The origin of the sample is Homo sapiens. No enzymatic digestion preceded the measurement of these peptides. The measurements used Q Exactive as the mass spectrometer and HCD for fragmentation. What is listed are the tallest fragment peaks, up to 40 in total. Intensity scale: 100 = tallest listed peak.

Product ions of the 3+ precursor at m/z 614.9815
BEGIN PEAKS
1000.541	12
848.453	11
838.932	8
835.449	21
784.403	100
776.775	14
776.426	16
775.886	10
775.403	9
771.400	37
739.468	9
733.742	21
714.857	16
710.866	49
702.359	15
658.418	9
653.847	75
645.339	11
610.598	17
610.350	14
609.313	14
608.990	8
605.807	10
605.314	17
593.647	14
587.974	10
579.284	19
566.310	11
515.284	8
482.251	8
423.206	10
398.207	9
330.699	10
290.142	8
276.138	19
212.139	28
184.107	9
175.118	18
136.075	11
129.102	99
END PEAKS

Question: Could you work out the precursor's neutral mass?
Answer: 1841.923 Da, calculated as (m/z − 1.00728) × 3.

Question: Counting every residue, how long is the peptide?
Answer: 15 residues in total.

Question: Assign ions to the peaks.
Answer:
m/z 175.118: y(1)
m/z 330.699: y(5) 2+
m/z 482.251: y(8) 2+
m/z 605.314: y(10) 2+
m/z 653.847: y(11) 2+
m/z 710.866: y(12) 2+
m/z 784.403: y(13) 2+
m/z 848.453: y(14) 2+
m/z 276.138: b(2)
m/z 423.206: b(3)
m/z 645.339: y(11)-NH3 2+
m/z 702.359: y(12)-NH3 2+
m/z 775.886: y(13)-NH3 2+
m/z 212.139: b(2)-CH4SO
m/z 593.647: prec-CH4SO 3+

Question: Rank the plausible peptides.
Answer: M[+15.9949]KFNPFVTSDRSKNR, 0.99

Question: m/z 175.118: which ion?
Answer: The ion y(1) accounts for m/z 175.118: the last residue (R), charge 1+.

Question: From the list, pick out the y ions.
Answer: y1, y5, y8, y10, y11, y12, y13 and y14.

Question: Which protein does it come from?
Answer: Ribosomal protein uL24-like (RPL26L1, Q9UNX3), residues 1 to 15; it is shared, with other genes numbering 1.

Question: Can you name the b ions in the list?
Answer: b2 and b3.